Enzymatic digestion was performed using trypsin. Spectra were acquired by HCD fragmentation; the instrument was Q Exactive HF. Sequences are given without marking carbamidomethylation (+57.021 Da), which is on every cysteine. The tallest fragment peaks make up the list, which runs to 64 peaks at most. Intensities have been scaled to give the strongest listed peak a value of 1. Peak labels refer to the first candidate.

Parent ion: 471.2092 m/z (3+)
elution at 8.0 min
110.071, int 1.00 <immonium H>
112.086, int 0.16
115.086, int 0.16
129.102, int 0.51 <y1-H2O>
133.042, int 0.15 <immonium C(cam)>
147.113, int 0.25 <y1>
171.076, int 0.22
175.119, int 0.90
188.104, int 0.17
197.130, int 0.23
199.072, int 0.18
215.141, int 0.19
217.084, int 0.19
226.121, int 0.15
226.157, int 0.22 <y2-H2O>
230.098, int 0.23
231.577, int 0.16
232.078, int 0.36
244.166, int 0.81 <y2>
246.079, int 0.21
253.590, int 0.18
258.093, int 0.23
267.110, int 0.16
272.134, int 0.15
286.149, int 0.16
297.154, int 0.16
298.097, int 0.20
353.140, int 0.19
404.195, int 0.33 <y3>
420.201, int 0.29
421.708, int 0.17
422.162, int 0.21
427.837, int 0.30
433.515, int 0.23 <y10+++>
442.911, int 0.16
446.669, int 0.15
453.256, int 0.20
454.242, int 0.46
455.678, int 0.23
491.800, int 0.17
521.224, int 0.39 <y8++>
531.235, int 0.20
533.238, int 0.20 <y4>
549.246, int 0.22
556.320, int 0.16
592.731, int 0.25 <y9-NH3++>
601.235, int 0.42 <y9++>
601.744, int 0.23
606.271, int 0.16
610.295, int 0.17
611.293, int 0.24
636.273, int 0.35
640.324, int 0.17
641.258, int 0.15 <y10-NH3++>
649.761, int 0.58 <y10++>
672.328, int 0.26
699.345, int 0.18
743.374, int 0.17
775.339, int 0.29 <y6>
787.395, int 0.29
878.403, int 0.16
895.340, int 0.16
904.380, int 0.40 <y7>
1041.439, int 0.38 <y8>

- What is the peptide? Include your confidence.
  LPCHENQECPK (99%)